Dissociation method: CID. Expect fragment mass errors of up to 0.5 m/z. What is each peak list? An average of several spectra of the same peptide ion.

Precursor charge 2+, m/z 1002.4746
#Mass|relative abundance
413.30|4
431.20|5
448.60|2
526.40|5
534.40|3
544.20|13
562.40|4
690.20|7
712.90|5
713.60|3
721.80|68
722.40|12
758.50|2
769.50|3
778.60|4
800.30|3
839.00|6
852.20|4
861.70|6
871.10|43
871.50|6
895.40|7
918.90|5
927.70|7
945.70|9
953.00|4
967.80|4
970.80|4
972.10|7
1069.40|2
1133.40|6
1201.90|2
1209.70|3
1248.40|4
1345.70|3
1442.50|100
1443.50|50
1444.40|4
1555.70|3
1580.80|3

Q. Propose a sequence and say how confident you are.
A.
1. TISFIPPDGEFDLM[+15.9949]SYR (secure, 99%)

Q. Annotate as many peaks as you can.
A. 431.20 = b4-H2O, 534.40 = a5, 544.20 = b5-H2O, 562.40 = b5, 721.80 = y12++, 800.30 = y6, 871.10 = b8, 895.40 = y15++, 1133.40 = y9, 1248.40 = y10, 1442.50 = y12, 1443.50 = y12 M+1, 1555.70 = y13

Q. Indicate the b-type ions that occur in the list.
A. b5 and b8.

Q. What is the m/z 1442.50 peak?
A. m/z 1442.50 is identified as y12, representing the last 12 residues (PPDGEFDLMSYR), charge 1+.